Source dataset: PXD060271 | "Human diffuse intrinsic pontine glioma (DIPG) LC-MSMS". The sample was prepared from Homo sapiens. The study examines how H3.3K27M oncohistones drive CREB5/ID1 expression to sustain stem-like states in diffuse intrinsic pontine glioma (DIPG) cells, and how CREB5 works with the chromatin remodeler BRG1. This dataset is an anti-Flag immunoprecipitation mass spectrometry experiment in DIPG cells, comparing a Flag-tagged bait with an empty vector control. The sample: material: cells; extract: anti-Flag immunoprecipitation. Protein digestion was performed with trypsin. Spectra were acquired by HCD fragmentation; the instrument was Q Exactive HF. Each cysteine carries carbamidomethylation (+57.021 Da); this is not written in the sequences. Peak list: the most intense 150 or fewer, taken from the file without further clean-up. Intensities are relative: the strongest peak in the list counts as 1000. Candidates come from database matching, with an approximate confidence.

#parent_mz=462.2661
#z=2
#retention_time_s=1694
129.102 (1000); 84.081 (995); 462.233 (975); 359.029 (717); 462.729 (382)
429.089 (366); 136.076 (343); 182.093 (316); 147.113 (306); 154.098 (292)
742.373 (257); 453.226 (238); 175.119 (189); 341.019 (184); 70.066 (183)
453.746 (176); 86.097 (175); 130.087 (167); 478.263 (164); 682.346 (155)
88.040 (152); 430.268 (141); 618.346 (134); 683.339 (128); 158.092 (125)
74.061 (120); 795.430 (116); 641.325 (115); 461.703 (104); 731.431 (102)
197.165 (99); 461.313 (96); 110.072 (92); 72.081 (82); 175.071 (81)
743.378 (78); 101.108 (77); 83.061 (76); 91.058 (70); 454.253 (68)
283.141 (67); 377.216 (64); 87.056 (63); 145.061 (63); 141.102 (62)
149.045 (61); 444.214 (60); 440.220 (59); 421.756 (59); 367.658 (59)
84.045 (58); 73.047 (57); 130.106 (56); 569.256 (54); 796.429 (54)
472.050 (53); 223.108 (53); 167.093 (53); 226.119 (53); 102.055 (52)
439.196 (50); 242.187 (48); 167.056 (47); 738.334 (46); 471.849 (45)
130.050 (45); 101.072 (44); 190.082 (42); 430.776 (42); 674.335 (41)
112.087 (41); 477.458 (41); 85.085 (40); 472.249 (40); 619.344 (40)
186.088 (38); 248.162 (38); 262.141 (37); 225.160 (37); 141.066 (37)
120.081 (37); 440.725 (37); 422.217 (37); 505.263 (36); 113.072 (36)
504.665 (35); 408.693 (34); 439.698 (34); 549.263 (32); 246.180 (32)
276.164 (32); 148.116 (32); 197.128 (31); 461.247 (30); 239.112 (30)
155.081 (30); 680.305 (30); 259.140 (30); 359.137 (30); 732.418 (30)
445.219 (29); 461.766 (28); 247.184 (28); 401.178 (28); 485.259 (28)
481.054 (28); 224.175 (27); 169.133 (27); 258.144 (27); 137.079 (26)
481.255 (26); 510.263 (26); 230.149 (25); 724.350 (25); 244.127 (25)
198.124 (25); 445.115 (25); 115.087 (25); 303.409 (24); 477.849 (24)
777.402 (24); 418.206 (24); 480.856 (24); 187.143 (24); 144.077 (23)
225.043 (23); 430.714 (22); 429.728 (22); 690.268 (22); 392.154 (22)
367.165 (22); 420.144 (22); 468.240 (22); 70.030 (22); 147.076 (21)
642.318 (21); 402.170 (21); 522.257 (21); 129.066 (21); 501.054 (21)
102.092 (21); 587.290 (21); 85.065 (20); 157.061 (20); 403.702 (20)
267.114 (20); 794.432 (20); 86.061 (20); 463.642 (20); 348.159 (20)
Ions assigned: 74.061 Imm-T | 84.081 Imm-K-17 | 85.085 Imm-K-17 M+1 | 86.097 Imm-L/I | 101.108 a1 | 129.102 y1-18 | 130.087 y1-17 | 130.106 y1-18 M+1 | 147.113 y1 | 148.116 y1 M+1 | 224.175 b2-18 | 225.160 b2-17 | 230.149 y2-18 | 242.187 b2 | 248.162 y2 | 430.268 precursor-64^2 | 453.746 precursor-17^2 | 505.263 y5-64 | 569.256 y5 | 618.346 y6-64 | 619.344 y6-64 M+1 | 682.346 y6 | 731.431 y7-64 | 795.430 y7 | 796.429 y7 M+1
Matches:
1. KLLM[+15.9949]SSTK (confidence 0.90)
Modifications: oxidation on M4
Elemental formula: C39H74N10O13S
Error: +2.0 ppm
Bonds covered: 5 of 7
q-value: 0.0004
Protein match: Exosome complex component RRP46 (EXOSC5, Q9NQT4)
Residues: 191-198
Species: Homo sapiens
Precursor neutral mass: 922.518 Da
Residues whose order the peaks leave open: M4-S6